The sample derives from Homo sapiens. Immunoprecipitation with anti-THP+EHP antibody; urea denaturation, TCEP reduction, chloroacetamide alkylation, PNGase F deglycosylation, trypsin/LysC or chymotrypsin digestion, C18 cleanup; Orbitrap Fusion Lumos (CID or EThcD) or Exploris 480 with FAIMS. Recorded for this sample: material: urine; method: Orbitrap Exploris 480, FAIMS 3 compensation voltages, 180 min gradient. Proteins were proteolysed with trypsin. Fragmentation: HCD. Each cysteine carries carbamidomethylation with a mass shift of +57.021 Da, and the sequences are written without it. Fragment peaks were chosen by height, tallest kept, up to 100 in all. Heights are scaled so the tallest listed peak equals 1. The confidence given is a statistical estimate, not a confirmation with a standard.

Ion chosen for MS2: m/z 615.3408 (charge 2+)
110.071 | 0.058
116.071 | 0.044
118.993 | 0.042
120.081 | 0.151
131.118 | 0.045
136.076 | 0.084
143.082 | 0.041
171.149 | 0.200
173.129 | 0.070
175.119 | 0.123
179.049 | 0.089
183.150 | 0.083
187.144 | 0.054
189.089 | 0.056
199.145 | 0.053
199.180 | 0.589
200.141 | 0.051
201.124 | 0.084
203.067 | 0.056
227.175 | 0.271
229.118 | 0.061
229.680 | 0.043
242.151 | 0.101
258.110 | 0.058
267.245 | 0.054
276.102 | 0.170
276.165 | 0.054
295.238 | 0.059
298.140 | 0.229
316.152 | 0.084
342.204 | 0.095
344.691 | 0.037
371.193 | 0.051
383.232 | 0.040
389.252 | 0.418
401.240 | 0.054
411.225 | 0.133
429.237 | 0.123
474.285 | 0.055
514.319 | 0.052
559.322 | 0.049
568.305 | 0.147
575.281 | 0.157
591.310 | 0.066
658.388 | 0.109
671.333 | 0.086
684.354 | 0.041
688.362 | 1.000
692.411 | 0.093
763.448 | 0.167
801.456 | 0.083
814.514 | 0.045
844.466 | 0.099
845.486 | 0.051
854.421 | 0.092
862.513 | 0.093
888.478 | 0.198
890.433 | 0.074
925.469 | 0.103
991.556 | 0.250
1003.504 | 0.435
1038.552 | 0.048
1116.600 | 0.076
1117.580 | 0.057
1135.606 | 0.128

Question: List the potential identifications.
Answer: LLDSLPSDTRL - 0.99

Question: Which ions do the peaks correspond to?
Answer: 389.252 (y3); 591.310 (y5); 688.362 (y6); 344.691 (y6++); 801.456 (y7); 888.478 (y8); 1003.504 (y9); 1116.600 (y10); 227.175 (b2); 342.204 (b3); 429.237 (b4); 671.333 (y6-NH3); 411.225 (b4-H2O); 199.180 (a2); 401.240 (a4); 173.129 (int SL-CO); 201.124 (int SL); 203.067 (int DS); 229.118 (int LD); 298.140 (int LDS-H2O); 316.152 (int LDS)

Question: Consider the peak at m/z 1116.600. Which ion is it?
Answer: m/z: 1116.600 | Ion: y10 | Description: the last 10 residues (LDSLPSDTRL), charge 1+

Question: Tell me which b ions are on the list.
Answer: b2, b3 and b4.

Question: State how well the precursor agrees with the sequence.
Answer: The theoretical m/z is 615.3404, which gives an error of +0.6 ppm.

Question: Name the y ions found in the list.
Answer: y3, y5, y6, y7, y8, y9 and y10.